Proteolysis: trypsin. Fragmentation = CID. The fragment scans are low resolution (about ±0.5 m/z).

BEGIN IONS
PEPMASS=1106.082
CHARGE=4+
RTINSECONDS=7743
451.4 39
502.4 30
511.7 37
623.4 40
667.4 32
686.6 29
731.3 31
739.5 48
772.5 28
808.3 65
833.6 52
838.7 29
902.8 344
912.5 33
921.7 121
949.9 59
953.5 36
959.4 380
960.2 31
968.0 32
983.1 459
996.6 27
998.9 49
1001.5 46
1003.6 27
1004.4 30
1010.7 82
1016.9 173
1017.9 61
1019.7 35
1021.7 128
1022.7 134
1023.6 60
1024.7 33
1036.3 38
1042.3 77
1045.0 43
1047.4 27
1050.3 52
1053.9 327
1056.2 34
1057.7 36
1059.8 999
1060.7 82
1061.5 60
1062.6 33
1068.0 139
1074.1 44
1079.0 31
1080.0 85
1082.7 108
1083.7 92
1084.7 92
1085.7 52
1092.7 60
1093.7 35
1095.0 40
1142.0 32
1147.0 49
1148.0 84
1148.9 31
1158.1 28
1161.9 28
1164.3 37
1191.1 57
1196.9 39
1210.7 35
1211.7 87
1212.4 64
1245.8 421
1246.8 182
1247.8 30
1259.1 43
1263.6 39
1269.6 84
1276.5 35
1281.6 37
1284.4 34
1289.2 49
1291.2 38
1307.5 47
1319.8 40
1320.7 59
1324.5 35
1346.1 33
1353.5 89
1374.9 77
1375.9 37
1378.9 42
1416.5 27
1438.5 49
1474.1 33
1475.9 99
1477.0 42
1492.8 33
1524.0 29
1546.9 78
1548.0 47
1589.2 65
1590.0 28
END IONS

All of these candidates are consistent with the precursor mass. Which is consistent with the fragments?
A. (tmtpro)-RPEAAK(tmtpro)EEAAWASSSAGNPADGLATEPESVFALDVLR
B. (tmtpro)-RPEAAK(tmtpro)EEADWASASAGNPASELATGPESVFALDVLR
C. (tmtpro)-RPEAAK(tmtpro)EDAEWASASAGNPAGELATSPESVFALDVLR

Chosen: A ((tmtpro)-RPEAAK(tmtpro)EEAAWASSSAGNPADGLATEPESVFALDVLR). Matched b and y ion counts: 36 for A, 22 for B and 20 for C.

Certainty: 0.98
Fragment assignments: {"y4": 502.4, "y6": 686.6, "y7": 833.6, "y9": 1019.7, "y11": 1245.8, "y12": 1374.9, "y13": 1475.9, "y14": 1546.9, "y20++": 1057.7, "b18++": 1211.7, "b21++": 1353.5, "b21+++": 902.8, "b22+++": 921.7, "b23+++": 959.4, "b24+++": 983.1, "b25+++": 1016.9, "b26+++": 1059.8, "b26-H2O+++": 1053.9, "y11 isotope": 1246.8, "y12 isotope": 1375.9, "y13 isotope": 1477.0, "y14 isotope": 1548.0}